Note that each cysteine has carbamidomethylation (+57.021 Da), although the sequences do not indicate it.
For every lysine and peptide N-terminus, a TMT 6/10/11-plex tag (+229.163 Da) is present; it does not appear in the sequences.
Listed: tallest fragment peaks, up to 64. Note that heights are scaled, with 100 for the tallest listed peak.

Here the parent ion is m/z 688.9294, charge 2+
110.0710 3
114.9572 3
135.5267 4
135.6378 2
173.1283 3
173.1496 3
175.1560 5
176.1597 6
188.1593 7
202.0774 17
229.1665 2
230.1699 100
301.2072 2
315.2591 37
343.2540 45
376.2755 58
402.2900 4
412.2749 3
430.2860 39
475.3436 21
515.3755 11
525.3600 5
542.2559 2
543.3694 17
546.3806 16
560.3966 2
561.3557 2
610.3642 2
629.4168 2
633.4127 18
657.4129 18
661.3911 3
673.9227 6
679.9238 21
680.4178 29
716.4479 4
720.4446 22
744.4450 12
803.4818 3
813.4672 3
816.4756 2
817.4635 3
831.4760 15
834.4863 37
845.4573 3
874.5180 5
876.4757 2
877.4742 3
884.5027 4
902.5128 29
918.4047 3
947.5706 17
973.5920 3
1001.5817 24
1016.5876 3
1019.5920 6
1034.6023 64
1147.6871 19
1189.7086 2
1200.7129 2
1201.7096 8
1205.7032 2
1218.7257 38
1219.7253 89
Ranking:
  ISINSSAVK [99%]
Modified residues: only the fixed ones
Explained intensity: 73%
Bond coverage: 8 of 8
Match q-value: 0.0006
Measured neutral mass: 1375.844 Da
Peaks accounted for: 376.2755 -> y1+; 475.3436 -> y2+; 546.3806 -> y3+; 633.4127 -> y4+; 720.4446 -> y5+; 834.4863 -> y6+; 947.5706 -> y7+; 1034.6023 -> y8+; 343.2540 -> b1+; 430.2860 -> b2+; 543.3694 -> b3+; 657.4129 -> b4+; 744.4450 -> b5+; 831.4760 -> b6+; 902.5128 -> b7+; 1001.5817 -> b8+; 816.4756 -> y6-H2O+; 817.4635 -> y6-NH3+; 1016.5876 -> y8-H2O+; 412.2749 -> b2-H2O+; 525.3600 -> b3-H2O+; 813.4672 -> b6-H2O+; 884.5027 -> b7-H2O+; 315.2591 -> a1+; 402.2900 -> a2+; 515.3755 -> a3+; 629.4168 -> a4+; 716.4479 -> a5+; 803.4818 -> a6+; 874.5180 -> a7+; 973.5920 -> a8+; 679.9238 -> precursor-H2O++; 680.4178 -> precursor-NH3++; 230.1699 -> cleaved tag

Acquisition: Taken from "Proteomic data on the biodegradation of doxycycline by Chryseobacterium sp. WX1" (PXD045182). Sampled organism(s): Chryseobacterium sp. P567. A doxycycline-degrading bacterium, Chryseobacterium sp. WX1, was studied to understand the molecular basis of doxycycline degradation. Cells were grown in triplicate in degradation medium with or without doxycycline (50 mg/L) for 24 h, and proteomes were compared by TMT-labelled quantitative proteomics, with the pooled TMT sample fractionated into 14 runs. Sample conditions: strain: WX1; material: cells; time: 24 h; medium: doxycycline degradation medium. Protease: trypsin. The instrument was Orbitrap Exploris 480, and the fragmentation method was HCD.